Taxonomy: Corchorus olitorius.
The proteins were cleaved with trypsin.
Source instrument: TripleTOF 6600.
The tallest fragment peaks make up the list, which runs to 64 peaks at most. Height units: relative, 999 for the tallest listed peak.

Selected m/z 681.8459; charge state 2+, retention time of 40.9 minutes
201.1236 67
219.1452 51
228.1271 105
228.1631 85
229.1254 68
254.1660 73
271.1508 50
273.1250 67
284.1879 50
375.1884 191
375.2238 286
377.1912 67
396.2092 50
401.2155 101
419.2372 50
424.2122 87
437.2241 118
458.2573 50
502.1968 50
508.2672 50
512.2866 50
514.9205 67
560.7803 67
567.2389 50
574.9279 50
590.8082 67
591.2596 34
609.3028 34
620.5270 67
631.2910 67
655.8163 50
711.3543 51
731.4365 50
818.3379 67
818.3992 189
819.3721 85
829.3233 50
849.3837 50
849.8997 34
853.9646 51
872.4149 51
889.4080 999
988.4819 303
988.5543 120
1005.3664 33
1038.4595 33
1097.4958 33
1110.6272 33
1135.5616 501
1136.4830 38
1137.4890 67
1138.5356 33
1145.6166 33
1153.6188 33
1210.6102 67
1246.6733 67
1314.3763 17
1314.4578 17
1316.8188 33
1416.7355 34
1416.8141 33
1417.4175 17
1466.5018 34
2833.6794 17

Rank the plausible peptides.
NLFVASFFFDR
Confidence in the match: confident
Runners-up: nothing close

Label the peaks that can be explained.
y3 = 437.2241 | y6 = 818.3992 | y7 = 889.4080 | y8 = 988.4819 | y9 = 1135.5616 | b2 = 228.1271 | b3 = 375.1884 | y2-NH3 = 273.1250 | y4-NH3 = 567.2389 | y7-NH3 = 872.4149